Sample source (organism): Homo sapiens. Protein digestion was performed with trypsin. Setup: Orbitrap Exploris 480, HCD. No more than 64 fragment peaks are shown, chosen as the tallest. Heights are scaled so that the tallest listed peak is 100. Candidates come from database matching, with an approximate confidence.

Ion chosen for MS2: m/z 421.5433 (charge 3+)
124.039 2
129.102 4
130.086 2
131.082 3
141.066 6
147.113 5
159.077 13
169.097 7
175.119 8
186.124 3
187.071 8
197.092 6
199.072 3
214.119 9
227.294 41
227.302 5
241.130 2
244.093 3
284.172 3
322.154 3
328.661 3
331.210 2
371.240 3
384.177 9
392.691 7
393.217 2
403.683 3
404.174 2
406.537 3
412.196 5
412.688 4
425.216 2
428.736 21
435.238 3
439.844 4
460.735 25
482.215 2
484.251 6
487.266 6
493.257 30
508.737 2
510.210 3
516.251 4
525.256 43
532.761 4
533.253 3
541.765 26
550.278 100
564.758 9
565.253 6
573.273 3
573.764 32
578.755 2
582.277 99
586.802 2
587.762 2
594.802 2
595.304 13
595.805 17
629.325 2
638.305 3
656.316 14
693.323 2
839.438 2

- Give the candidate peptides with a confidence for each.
  VNEAREELM(+15.99)R (99%)

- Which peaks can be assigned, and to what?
  175.119 y1
186.124 a2
197.092 b2-NH3
214.119 b2
322.154 y2
371.240 y3-CH4SO
393.217 y6-CH4SO²⁺
425.216 y6²⁺
428.736 y7-CH4SO²⁺
435.238 y3
460.735 y7²⁺
493.257 y8-CH4SO²⁺
516.251 y8-H2O²⁺
525.256 y8²⁺
550.278 y9-CH4SO²⁺
573.273 y9-H2O²⁺
573.764 y9-NH3²⁺
582.277 y9²⁺
629.325 y5-CH4SO
693.323 y5

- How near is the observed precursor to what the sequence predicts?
  Calculated m/z: 421.5434; error: -0.3 ppm.

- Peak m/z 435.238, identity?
  That peak, m/z 435.238, is y3: the last 3 residues (LMR), charge 1+.

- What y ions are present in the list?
  y1, y2, y3, y5, y6, y7, y8 and y9.